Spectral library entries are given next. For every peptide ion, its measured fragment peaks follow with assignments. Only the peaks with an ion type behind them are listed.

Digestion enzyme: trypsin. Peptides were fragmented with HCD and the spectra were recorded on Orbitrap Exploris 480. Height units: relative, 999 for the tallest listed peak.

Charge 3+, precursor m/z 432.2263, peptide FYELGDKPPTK
120.0807 : 999 = F immonium
129.1022 : 269 = y1-18
130.0866 : 74 = y1-17
136.0755 : 382 = Y immonium
147.1127 : 172 = y1
283.1432 : 242 = a2
311.1374 : 58 = b2
442.2655 : 161 = y4
483.7650 : 76 = y9-18^2+
570.3583 : 65 = y5
742.4097 : 170 = y7
855.4916 : 144 = y8
Est. probability: 0.99

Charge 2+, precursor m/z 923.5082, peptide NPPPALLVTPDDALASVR
175.1200 : 110 = y1
184.1082 : 392 = a2
199.1815 : 157 = int. LL-28
212.1029 : 214 = b2
227.1757 : 346 = int. LL
291.1466 : 76 = b3-18
292.1307 : 79 = b3-17
309.1552 : 197 = b3
326.2445 : 154 = int. LLV
379.2349 : 89 = int. PPAL
460.2177 : 84 = b5-17
492.3189 : 100 = int. PPALL
573.3041 : 177 = b6-17
616.3830 : 117 = y6
686.3920 : 84 = b7-17
802.4870 : 87 = b8
817.9602 : 999 = y16^2+
866.4835 : 431 = y17^2+
914.5045 : 94 = p-18^2+
943.4877 : 359 = y9
1044.5310 : 454 = y10
1143.5989 : 439 = y11
1256.6787 : 358 = y12
1369.7946 : 131 = y13
1537.8651 : 345 = y15
1634.9209 : 684 = y16
Est. probability: 0.99

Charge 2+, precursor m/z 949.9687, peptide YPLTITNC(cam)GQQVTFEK
136.0758 : 174 = Y immonium
147.1128 : 201 = y1
183.1493 : 101 = int. PL-28
211.1437 : 109 = int. PL
233.1282 : 276 = a2
261.1230 : 446 = b2
276.1551 : 178 = y2
294.1806 : 196 = int. PLT-18
312.1911 : 182 = int. PLT
374.2071 : 233 = b3
423.2234 : 272 = y3
457.2437 : 250 = b4-18
475.2545 : 334 = b4
524.2709 : 499 = y4
560.3437 : 157 = a5
570.3298 : 160 = b5-18
588.3419 : 140 = b5
623.3405 : 140 = y5
751.3980 : 123 = y6
868.4369 : 225 = y15^2+
936.4797 : 244 = y8
940.9602 : 190 = p-18^2+
1096.5094 : 290 = y9
1210.5504 : 422 = y10
1311.5983 : 999 = y11
1375.6638 : 107 = b12
1424.6836 : 429 = y12
1525.7307 : 519 = y13
1638.8154 : 243 = y14
Est. probability: 0.99